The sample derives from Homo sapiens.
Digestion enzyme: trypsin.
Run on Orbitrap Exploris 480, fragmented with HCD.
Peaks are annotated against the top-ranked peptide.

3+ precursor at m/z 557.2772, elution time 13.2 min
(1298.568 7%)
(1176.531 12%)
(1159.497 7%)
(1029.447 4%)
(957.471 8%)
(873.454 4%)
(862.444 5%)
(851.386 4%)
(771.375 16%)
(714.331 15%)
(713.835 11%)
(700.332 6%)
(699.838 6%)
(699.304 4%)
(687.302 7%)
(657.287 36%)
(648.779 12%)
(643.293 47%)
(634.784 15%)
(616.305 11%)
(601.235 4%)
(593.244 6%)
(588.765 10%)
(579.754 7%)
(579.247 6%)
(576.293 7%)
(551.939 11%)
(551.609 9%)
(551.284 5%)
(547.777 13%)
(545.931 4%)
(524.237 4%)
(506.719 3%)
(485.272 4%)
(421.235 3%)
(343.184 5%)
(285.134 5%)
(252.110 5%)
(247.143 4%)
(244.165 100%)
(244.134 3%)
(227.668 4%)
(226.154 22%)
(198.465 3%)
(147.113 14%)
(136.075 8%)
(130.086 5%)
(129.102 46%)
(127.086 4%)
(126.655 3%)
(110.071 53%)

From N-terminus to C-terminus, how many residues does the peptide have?
A total of 13 residues.

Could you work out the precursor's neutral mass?
Evaluating 3 × (m/z − 1.00728) gives 1668.810 Da.

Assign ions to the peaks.
110.071 imm. H | 129.102 y1-H2O | 130.086 y1-NH3 | 136.075 imm. Y | 147.113 y1 | 226.154 y2-H2O | 244.165 y2 | 252.110 internal-HN | 285.134 internal-FH | 506.719 b8-NH3^2 | 547.777 y9^2 | 551.284 precursor-H2O^3 | 551.609 precursor-NH3^3 | 551.939 precursor-NH3^3+i | 576.293 b4 | 579.754 b9-H2O^2 | 588.765 b9^2 | 616.305 y10^2 | 648.779 b10-NH3^2 | 657.287 b10^2 | 713.835 b11^2 | 714.331 b11^2+i | 771.375 y12^2 | 957.471 y8 | 1029.447 b8 | 1159.497 b9-NH3 | 1176.531 b9

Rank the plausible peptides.
KYFHHNSDFHIPK
Est. probability: 99%
Alternative assignments: none

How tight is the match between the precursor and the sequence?
The mass error is -3.8 ppm, as the calculated m/z is 557.2793.

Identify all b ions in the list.
b4, b8, b9, b10 and b11.